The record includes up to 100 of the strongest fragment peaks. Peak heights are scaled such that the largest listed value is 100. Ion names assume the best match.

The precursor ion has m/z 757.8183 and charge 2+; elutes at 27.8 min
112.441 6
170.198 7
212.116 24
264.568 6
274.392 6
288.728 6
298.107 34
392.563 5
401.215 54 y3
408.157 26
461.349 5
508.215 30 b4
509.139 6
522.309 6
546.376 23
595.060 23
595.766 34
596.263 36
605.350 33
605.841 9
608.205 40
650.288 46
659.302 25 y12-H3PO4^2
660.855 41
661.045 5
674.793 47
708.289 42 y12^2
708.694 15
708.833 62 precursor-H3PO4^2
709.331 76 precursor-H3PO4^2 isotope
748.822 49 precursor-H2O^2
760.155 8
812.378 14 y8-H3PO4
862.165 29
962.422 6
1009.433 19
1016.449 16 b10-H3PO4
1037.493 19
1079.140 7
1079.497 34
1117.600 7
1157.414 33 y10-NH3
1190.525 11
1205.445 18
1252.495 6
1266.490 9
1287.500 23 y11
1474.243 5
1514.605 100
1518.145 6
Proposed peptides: {"VQIS[Phospho]PDS[Phospho]GGLPER": "90%"}
Chemical formula: C57H97N17O27P2
Theoretical neutral mass: 1513.6215 Da
Precursor error: +0.4 ppm
Backbone bonds with an ion: 4 of 12
Protein: Far upstream element-binding protein 2 (KHSRP, Q92945)
Protein positions: 178-190
Precursor neutral mass: 1513.622 Da

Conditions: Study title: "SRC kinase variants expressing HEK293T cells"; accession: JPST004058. Species of origin: Homo sapiens. HEK293T cells expressing GFP-fused SRC kinase domain variants were compared with GFP-only control cells. Phosphopeptides were enriched and analysed by phosphoproteomics to study the effects of the variants. Sample details: strain: HEK293T; material: cell lysate; extract: TiO2 phosphopeptide enrichment; genotype: GFP only (control). Proteolysis was carried out with trypsin.